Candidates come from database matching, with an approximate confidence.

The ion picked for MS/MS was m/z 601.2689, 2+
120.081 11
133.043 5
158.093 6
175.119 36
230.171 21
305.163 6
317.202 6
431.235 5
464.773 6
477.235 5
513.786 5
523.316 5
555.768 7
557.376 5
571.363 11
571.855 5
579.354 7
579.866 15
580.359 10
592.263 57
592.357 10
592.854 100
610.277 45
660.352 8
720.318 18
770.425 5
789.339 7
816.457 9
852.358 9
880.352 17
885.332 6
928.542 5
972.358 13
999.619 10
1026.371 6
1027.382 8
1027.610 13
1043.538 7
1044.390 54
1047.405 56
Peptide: [TMT6plex]-SC[Carbamidomethyl]DQC[Carbamidomethyl]FR
Estimated confidence: 99%
Chemical formula: C45[13C]4H77N14[15N]O16S2
Calculated mass: 1200.5219 Da
Precursor mass error: +1.1 ppm
Matched intensity: 39%
Backbone bonds with an ion: 6 of 6
Source protein: Uncharacterized protein (CHLRE_01g018350v5, A0A2K3E5W8)
Residues: 633-639
Species: Chlamydomonas reinhardtii
Residues the ladder does not order: none
Assigned peaks:
120.081 11 imm. F
133.043 5 imm. C(cam)
158.093 6 y1-NH3
175.119 36 y1
230.171 21 cleaved tag
305.163 6 y2-NH3
317.202 6 b1
431.235 5 n/a
464.773 6 n/a
477.235 5 b2
513.786 5 n/a
523.316 5 n/a
555.768 7 n/a
557.376 5 n/a
571.363 11 n/a
571.855 5 n/a
579.354 7 n/a
579.866 15 n/a
580.359 10 n/a
592.263 57 b3
592.357 10 n/a
592.854 100 n/a
610.277 45 y4
660.352 8 n/a
720.318 18 b4
770.425 5 n/a
789.339 7 n/a
816.457 9 n/a
852.358 9 a5
880.352 17 b5
885.332 6 y6
928.542 5 n/a
972.358 13 n/a
999.619 10 n/a
1026.371 6 n/a
1027.382 8 n/a
1027.610 13 n/a
1043.538 7 n/a
1044.390 54 n/a
1047.405 56 n/a

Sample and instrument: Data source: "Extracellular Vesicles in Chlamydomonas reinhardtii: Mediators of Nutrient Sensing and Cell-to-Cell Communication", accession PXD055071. Sample origin: Chlamydomonas reinhardtii. Sample details: material: extracellular vesicles from culture medium. Peptides were produced with trypsin as the protease. Run on Orbitrap Fusion, fragmented with HCD.